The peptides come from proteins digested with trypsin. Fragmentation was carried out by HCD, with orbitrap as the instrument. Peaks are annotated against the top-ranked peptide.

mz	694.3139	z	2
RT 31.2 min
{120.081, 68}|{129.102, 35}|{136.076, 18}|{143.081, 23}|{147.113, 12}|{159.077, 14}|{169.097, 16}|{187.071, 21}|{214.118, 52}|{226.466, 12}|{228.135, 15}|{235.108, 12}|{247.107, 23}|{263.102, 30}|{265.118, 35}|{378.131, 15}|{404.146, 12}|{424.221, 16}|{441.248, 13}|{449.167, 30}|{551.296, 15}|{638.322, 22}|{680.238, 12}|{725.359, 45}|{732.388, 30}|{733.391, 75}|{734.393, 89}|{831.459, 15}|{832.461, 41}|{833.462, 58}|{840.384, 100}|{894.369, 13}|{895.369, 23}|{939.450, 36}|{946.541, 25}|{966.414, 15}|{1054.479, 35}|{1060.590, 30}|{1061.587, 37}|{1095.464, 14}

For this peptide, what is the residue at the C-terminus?
The residue is arginine (R).

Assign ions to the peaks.
y8+: 840.384
immonium F: 120.081
y7+: 725.359
y9+: 939.450
y10+: 1054.479
b4+: 449.167
y6+: 638.322
b2+: 187.071
DFD internal: 378.131
y5+: 551.296
a2+: 159.077

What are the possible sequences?
- ADFDVDSSGAFTR (good)
Likely interfering peptide: AAALNIVPTSTGAAK, charge 2, m/z 692.89; its peaks: b2+ 143.081, y1+ 147.113, b3+ 214.118, b5+ 441.248, y8+ 732.388, y9+ 831.459